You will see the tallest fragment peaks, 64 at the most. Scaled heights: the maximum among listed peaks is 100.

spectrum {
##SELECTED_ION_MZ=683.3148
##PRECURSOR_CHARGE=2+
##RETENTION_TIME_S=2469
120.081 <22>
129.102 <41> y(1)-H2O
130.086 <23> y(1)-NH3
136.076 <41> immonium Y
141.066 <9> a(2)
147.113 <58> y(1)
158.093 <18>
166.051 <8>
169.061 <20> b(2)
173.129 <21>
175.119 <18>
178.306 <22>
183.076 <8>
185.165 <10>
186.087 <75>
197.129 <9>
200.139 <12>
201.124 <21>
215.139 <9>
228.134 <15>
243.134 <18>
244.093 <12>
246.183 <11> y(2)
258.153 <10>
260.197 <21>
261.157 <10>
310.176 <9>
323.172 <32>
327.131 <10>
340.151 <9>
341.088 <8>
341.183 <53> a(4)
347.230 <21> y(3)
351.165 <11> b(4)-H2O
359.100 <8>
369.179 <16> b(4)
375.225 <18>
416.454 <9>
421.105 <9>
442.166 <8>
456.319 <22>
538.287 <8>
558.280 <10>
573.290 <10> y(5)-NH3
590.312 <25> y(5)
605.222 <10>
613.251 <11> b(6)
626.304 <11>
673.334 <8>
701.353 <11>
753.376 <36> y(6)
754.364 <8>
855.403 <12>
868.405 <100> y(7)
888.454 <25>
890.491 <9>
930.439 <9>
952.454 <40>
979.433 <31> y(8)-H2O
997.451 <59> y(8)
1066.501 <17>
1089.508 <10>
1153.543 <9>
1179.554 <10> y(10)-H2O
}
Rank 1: [-17.0265]-QGSLEDYNETVK
Match confidence: near certain
PTMs: cyclisation to pyroglutamate on the N-terminus | Theoretical neutral mass: 1364.6096 Da | Mass error: +4.0 ppm | Share of listed intensity explained: 46% | Neutral mass: 1364.615 Da

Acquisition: The digest was prepared with trypsin. Measured on Orbitrap Fusion Lumos.